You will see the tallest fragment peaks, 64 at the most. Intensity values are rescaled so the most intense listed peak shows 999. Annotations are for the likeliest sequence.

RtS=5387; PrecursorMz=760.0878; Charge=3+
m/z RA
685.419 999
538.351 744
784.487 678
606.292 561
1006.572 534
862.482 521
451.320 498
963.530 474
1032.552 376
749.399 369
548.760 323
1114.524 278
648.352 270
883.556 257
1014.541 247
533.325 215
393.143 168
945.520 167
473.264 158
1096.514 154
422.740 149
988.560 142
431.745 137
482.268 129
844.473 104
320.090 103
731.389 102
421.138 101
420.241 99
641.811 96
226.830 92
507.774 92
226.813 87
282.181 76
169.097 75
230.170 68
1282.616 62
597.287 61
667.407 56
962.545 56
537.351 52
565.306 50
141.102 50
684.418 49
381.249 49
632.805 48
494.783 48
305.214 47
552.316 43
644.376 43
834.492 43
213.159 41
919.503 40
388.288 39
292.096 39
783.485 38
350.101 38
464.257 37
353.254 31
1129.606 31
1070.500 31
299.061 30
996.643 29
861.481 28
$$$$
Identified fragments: 451.320 (y1 +K(+304.21)), 538.351 (y2 +S), 685.419 (y3 +F), 784.487 (y4 +V), 883.556 (y5 +V), 996.643 (y6 +L), 420.241 (b1 +(+304.21)-D), 533.325 (b2 +I), 648.352 (b3 +D), 749.399 (b4 +T), 862.482 (b5 +L), 963.530 (b6 +T), 1114.524 (b7 +C(+47.98)), 1282.616 (b9 +PA), 667.407 (y3-H2O), 731.389 (b4-H2O), 844.473 (b5-H2O), 945.520 (b6-H2O), 1096.514 (b7-H2O), 834.492 (a5), 141.102 (int. PA-CO), 169.097 (int. PA), 213.159 (int. LV), 282.181 (int. PAL), 320.090 (int. C(+47.98)PA), 350.101 (int. TC(+47.98)P), 381.249 (int. PALV), 421.138 (int. TC(+47.98)PA), 305.214 (cleaved tag)
Assignment: (+304.21)-DIDTLTC(+47.98)PALVVFSK(+304.21) (prob. 0.90)
Mods: a TMTpro tag on the N-terminus, trioxidation on C7 and a TMTpro tag on K15
Elemental formula: C89[13C]14H170N18[15N]4O32S
Cleavages seen: 13 of 14
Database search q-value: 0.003

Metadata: Proteins were digested with trypsin. Acquisition was done on Orbitrap Fusion Lumos.